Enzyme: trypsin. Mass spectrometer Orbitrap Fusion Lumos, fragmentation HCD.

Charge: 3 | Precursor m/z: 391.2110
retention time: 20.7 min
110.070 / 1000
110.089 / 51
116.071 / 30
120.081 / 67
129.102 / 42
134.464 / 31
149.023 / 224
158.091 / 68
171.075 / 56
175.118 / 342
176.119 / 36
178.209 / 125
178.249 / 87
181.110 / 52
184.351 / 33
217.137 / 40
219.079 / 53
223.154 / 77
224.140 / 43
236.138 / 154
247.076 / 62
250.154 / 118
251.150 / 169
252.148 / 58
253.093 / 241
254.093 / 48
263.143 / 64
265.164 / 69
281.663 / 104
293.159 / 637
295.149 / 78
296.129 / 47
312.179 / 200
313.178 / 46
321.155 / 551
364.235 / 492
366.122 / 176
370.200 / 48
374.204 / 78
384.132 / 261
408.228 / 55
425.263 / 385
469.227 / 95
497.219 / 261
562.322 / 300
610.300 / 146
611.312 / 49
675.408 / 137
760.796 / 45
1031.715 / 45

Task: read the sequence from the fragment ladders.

Neutral precursor mass: 1170.611 Da, from m/z 391.2110 at charge 3+.

y series read C-terminus first; origin at water plus a proton (19.018):
y1 175.118: +156.100 = R
y2 312.179: +137.061 = H
y3 425.263: +113.084 = L/I
y4 562.322: +137.059 = H
y5 675.408: +113.086 = L/I
Remainder from the last y ion to MH+: 496.21 = residues left unassigned

b series from the N-terminal end, starting value H+ (1.007):
b2 253.093: +252.086 = a gap, perhaps D + H
b3 384.132: +131.039 = M
b4 497.219: +113.087 = L/I
b5 610.300: +113.081 = L/I

The steps fix {252.086}MLLHLHR, where a mass stands for residues that they leave open. Each L may be isoleucine.

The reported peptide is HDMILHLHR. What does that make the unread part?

252.086: HD, 252.086 by calculation
The whole peptide comes to 1170.608 Da, against 1170.611 measured.

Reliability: confident, 99%
Explained peaks: {"y1": 175.118, "y2": 312.179, "y3": 425.263, "y4": 562.322, "y4(2+)": 281.663, "y5": 675.408, "b2": 253.093, "b3": 384.132, "b4": 497.219, "b5": 610.300, "y1-17": 158.091, "y2-17": 295.149, "y3-17": 408.228, "b3-18": 366.122, "a4": 469.227, "internal-DM-28": 219.079, "internal-LH-28": 223.154, "internal-DM": 247.076, "internal-LH": 251.150, "internal-ILH": 364.235, "imm(H)": 110.070}